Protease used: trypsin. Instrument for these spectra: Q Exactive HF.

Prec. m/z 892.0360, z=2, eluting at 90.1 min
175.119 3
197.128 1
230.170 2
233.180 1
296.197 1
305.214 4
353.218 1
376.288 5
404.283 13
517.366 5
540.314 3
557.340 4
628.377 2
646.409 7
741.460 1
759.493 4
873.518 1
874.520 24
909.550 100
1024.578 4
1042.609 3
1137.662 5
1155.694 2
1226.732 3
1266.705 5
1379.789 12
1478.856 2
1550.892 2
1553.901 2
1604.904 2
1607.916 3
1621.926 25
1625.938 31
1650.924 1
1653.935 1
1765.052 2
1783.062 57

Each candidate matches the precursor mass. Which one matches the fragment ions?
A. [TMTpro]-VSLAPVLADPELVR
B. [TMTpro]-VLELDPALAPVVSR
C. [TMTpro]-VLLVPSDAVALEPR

B
The counts of b and y ions that match are 3 for A, 17 for B and 5 for C.

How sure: very strong, 99%
Fragment matches:
175.119 → y1
197.128 → int(PV)
296.197 → int(PVV)
305.214 → whole tag
353.218 → int(PALA)
376.288 → a1
404.283 → b1
517.366 → b2
540.314 → y5-17
557.340 → y5
628.377 → y6
646.409 → b3
741.460 → y7
759.493 → b4
874.520 → b5
909.550 → y9
1024.578 → y10
1042.609 → b7
1137.662 → y11
1155.694 → b8
1226.732 → b9
1266.705 → y12
1379.789 → y13
1783.062 → precursor